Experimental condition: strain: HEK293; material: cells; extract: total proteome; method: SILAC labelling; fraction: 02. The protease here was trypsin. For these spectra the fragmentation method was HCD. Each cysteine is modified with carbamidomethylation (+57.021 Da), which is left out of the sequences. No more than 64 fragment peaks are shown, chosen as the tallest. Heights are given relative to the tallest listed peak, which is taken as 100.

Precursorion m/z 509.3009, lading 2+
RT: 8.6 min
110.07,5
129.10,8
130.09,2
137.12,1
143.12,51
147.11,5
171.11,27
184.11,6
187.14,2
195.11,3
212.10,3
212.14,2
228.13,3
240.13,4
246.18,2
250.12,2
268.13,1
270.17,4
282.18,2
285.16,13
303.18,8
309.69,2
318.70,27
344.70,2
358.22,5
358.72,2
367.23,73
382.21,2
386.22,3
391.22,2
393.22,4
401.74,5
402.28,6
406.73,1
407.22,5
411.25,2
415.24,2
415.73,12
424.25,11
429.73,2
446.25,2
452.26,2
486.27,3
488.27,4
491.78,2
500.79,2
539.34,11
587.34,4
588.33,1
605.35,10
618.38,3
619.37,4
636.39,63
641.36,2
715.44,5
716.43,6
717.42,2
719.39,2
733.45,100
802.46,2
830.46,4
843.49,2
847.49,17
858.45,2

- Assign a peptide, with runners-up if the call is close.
  GLNPPHRVK (prob. 0.99)

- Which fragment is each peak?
  110.07: imm(H)
129.10: y1-H2O
130.09: y1-NH3
143.12: a2
147.11: y1
171.11: b2
184.11: int. NP-CO
195.11: int. PP
212.10: int. NP
228.13: int. LN
246.18: y2
268.13: b3-NH3
270.17: y4++
285.16: b3
318.70: y5++
358.72: y6-NH3++
367.23: y6++
382.21: b4
391.22: int. PHR
402.28: y3
415.73: y7-NH3++
424.25: y7++
488.27: int. PPHR
500.79: parent-NH3++
539.34: y4
587.34: int. PPHRV
619.37: y5-NH3
636.39: y5
716.43: y6-NH3
733.45: y6
830.46: y7-NH3
847.49: y7